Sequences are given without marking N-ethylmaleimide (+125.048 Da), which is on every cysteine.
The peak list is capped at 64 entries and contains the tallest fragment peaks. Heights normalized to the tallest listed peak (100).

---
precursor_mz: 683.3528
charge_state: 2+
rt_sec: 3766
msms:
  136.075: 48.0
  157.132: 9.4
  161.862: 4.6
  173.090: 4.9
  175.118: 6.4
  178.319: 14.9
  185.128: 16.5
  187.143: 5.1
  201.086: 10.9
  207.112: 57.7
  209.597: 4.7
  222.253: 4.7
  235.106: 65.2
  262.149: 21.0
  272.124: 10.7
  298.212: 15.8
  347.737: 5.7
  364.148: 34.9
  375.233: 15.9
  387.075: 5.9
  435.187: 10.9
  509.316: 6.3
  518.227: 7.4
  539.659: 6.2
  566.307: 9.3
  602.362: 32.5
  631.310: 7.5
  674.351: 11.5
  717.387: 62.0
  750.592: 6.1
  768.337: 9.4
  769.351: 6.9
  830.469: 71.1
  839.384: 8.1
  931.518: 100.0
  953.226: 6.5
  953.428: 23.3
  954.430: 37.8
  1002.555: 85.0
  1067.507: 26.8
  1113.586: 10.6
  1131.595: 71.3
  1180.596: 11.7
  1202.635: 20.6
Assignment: YAEATLDNLISR, probability 99%
Elemental formula: C59H96N16O21
Backbone bonds with an ion: 10 of 11
Precursor neutral mass: 1364.691 Da
Labelled peaks:
y1 175.12
y2 262.15
y3 375.23
y5 602.36
y6 717.39
y7 830.47
y8 931.52
y9 1002.56
y10 1131.60
y10 2+ 566.31
y11 1202.64
b2 235.11
b3 364.15
b4 435.19
y10-H2O 1113.59
b5-H2O 518.23
b6-H2O 631.31
a2 207.11
precursor-H2O 2+ 674.35
int AT 173.09
int AE 201.09
int AEA 272.12
Y immonium 136.08

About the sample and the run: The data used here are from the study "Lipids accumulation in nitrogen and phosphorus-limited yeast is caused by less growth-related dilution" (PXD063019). Organisms in this study: Yarrowia lipolytica and Rhodotorula toruloides. Sample conditions: strain: IFO0880; material: cells; method: label-free data-dependent acquisition, Orbitrap Fusion Lumos. Proteins were subjected to digestion with trypsin. Fragmentation was done with HCD.